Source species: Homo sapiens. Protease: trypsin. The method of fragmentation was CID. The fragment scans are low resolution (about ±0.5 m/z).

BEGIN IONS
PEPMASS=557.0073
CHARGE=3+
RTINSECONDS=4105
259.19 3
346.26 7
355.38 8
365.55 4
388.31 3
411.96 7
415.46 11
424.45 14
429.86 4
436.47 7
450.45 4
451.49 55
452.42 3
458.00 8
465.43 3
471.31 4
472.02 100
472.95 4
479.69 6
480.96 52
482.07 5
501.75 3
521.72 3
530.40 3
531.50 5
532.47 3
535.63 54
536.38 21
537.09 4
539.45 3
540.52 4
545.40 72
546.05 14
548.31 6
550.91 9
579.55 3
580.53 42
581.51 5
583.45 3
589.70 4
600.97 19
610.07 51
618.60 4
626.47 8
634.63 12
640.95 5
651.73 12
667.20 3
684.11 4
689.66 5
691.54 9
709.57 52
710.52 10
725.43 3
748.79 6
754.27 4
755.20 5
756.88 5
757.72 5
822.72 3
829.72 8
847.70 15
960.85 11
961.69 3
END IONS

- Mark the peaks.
  415.46: b6-H2O++, 424.45: b6++, 451.49: y1, 452.42: y1 isotope, 472.02: b7-H2O++, 480.96: b7++, 531.50: b2, 536.38: b8-H2O++, 545.40: b8++, 580.53: y2, 581.51: y2 isotope, 600.97: b9-H2O++, 610.07: b9++, 618.60: b3, 626.47: y9++, 689.66: b4, 691.54: y3-H2O, 709.57: y3, 710.52: y3 isotope, 822.72: y4, 847.70: b6, 960.85: b7, 961.69: b7 isotope

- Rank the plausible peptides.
  [+304.2071]-LLSAGTIEEK[+304.2071] (prob. 0.99)

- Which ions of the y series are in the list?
  y1, y2, y3, y4 and y9.